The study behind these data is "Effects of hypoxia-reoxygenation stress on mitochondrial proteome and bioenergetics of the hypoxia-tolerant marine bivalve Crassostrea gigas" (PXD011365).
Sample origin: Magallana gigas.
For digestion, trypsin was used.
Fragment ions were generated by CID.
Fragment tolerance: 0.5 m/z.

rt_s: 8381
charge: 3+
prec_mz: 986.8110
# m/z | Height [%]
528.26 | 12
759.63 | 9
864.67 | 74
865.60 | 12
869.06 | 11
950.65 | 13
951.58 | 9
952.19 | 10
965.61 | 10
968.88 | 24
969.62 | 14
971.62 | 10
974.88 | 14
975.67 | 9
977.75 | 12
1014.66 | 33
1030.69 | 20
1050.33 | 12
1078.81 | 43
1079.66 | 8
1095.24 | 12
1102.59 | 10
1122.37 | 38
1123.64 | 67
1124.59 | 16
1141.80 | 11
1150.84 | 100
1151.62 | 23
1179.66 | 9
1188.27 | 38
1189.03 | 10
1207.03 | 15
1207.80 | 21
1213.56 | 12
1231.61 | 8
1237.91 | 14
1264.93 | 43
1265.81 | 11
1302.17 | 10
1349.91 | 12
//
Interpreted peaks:
ion	m/z
y12++	759.63
y14++ +PI	864.67
y17++ +SNV	1014.66
y18++ +A	1050.33
y19++ +G	1078.81
y20++ +S	1122.37
y21++ +G	1150.84
y22++ +L	1207.03
y23++ +D	1264.93
y25++ +GL	1349.91
b13	1231.61
b5-H2O	528.26
b13-H2O	1213.56
Match: EMGLDLGSGASNVPINFTKDEINM[Oxidation]YVK
Reliability: 90%
Other candidates: none in contention
Molecular formula: C128H204N32O44S2
Calculated monoisotopic mass: 2957.4151 Da
Matched intensity: 49%
Cleavages seen: 10 of 26
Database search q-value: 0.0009
From protein: glycerol-3-phosphate dehydrogenase (CGI_10005907, K1PW39)